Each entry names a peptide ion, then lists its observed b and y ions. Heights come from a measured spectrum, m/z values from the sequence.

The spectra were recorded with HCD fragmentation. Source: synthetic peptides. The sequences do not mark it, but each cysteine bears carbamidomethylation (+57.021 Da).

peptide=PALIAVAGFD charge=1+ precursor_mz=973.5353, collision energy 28
169.097 <9> "b2"
282.181 <40> "b3"
395.265 <26> "b4"
466.302 <100> "b5"
508.240 <12> "y5"
565.371 <90> "b6"
579.277 <20> "y6"
636.408 <85> "b7"
693.429 <52> "b8"
840.498 <51> "b9"

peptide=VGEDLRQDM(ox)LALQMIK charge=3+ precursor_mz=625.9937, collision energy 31
147.113 <20> "y1"
157.097 <21> "b2"
260.197 <11> "y2"
286.140 <3> "b3"
391.237 <14> "y3"
401.167 <4> "b4"
457.222 <5> "b8++"
519.296 <10> "y4"
530.740 <5> "b9++"
587.282 <3> "b10++"
632.380 <18> "y5"
670.352 <2> "b6"
681.865 <7> "y11++"
703.417 <21> "y6"
738.407 <29> "y12++"
795.921 <18> "y13++"
816.501 <10> "y7"
860.442 <25> "y14++"
888.953 <100> "y15++"
913.437 <7> "b8"
963.537 <5> "y8"
1060.473 <6> "b9"

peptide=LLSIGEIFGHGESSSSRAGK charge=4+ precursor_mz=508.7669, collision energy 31
147.113 <2> "y1"
227.175 <21> "b2"
314.207 <5> "b3"
387.187 <4> "y12+++"
390.204 <2> "y8++"
436.209 <2> "y13+++"
473.904 <3> "y14+++"
483.236 <4> "y10++"
518.305 <2> "y5"
535.925 <8> "y16+++"
551.765 <12> "y11++"
573.620 <3> "y17+++"
580.276 <16> "y12++"
602.631 <1> "y18+++"
605.337 <4> "y6"
653.810 <31> "y13++"
692.369 <4> "y7"
710.352 <22> "y14++"
774.874 <8> "y15++"
779.401 <6> "y8"
803.384 <100> "y16++"
859.926 <4> "y17++"
903.442 <4> "y18++"
908.443 <5> "y9"
965.465 <12> "y10"
1102.524 <2> "y11"
1159.545 <4> "y12"
1306.613 <1> "y13"

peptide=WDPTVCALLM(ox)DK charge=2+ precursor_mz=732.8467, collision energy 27
147.113 <1> "y1"
262.140 <2> "y2"
302.114 <11> "b2"
409.175 <4> "y3"
522.259 <6> "y4"
582.294 <100> "y10++"
599.282 <3> "b5"
635.343 <4> "y5"
639.807 <3> "y11++"
706.380 <6> "y6"
866.411 <21> "y7"
965.479 <11> "y8"
1066.527 <9> "y9"
1163.580 <24> "y10"
1278.607 <3> "y11"

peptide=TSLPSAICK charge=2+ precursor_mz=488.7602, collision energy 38
147.113 <14> "y1"
189.087 <36> "b2"
307.143 <100> "y2"
338.178 <29> "y6++"
420.228 <26> "y3"
438.236 <4> "y8++"
491.265 <20> "y4"
578.297 <41> "y5"
675.349 <81> "y6"
788.433 <6> "y7"
875.466 <2> "y8"

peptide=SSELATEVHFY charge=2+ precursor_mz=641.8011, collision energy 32
175.071 <40> "b2"
182.081 <24> "y1"
304.114 <74> "b3"
329.150 <14> "y2"
417.198 <15> "b4"
466.208 <100> "y3"
488.235 <3> "b5"
565.277 <29> "y4"
694.320 <24> "y5"
795.367 <69> "y6"
866.404 <86> "y7"
979.488 <36> "y8"
1108.531 <11> "y9"

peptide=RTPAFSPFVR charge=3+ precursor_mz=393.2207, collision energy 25
175.119 <8> "y1"
211.132 <2> "y3++"
258.156 <6> "b2"
259.658 <46> "y4++"
274.187 <5> "y2"
303.174 <8> "y5++"
330.677 <7> "b6++"
421.256 <23> "y3"
426.246 <64> "b4"
518.309 <100> "y4"
573.314 <60> "b5"
605.341 <26> "y5"
660.346 <19> "b6"
752.409 <7> "y6"

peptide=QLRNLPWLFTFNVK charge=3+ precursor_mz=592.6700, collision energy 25
147.113 <2> "y1"
313.193 <9> "b5++"
360.224 <2> "y3"
361.719 <41> "b6++"
378.208 <13> "y6++"
434.750 <7> "y7++"
454.759 <35> "b7++"
507.293 <11> "y4"
511.301 <30> "b8++"
512.294 <3> "b4"
576.316 <22> "y9++"
584.835 <7> "b9++"
608.340 <45> "y5"
625.378 <30> "b5"
722.431 <1> "b6"
755.409 <100> "y6"
767.930 <2> "y12++"
868.493 <42> "y7"
908.510 <43> "b7"
1021.594 <13> "b8"
1054.572 <16> "y8"
1151.625 <5> "y9"

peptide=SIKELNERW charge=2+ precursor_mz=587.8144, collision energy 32
201.123 <12> "b2"
205.097 <9> "y1"
329.218 <2> "b3"
361.198 <6> "y2"
458.261 <12> "b4"
485.769 <6> "b8++"
487.756 <69> "y7++"
490.241 <4> "y3"
544.298 <5> "y8++"
571.345 <3> "b5"
604.284 <22> "y4"
717.368 <51> "y5"
846.410 <100> "y6"
974.505 <75> "y7"